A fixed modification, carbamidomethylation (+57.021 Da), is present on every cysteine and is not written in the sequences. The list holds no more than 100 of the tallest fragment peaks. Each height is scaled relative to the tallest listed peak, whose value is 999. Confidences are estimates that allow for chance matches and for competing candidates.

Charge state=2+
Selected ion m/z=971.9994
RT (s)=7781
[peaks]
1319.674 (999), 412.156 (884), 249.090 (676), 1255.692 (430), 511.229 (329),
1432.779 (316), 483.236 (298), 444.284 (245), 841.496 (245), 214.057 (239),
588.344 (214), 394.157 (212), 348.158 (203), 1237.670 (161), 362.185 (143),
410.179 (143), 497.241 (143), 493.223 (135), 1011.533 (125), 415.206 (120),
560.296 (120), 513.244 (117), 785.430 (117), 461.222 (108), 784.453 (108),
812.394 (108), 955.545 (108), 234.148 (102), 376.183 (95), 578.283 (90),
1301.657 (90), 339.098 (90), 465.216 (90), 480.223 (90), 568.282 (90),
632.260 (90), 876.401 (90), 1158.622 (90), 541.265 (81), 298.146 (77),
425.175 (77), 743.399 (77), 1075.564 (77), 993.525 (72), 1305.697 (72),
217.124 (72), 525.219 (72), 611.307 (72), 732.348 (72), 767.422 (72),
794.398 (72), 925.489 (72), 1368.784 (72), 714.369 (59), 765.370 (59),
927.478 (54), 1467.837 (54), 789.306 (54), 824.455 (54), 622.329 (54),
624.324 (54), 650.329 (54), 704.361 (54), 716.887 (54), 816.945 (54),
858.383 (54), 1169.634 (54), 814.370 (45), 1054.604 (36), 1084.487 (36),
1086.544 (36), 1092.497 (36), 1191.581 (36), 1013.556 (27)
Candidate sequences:
* TM[Oxidation]YVLPFSM[Oxidation]GPVGSPLSK, probability 99%
Elemental formula: C88H139N19O26S2; Theoretical neutral mass: 1941.9580 Da; Bonds covered: 10 of 17; Observed mass: 1941.984 Da
What each peak is: 1319.674: y13; 412.156: b3; 249.090: b2; 511.229: b4; 1432.779: y14; 444.284: y4; 841.496: y9; 588.344: y6; 348.158: b3-CH4SO; 410.179: int. M[Oxidation]YV; 493.223: b4-H2O; 784.453: y8; 234.148: y2; 1301.657: y13-H2O; 1158.622: y12-CH4SO; 1075.564: y11; 217.124: y2-NH3; 767.422: y8-NH3; 1467.837: y15-CH4SO; 824.455: y9-NH3; 624.324: b5; 716.887: y14 2+; 1084.487: b9-H2O

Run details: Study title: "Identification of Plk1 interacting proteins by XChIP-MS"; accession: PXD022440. Biological source: Xenopus laevis. Sample details: material: chromatin immunoprecipitate from sperm nuclei replicated in egg extract; extract: formaldehyde cross-linked chromatin immunoprecipitation, in-gel tryptic digest. Protein digestion was performed with trypsin. Analysis was carried out on TripleTOF 4600.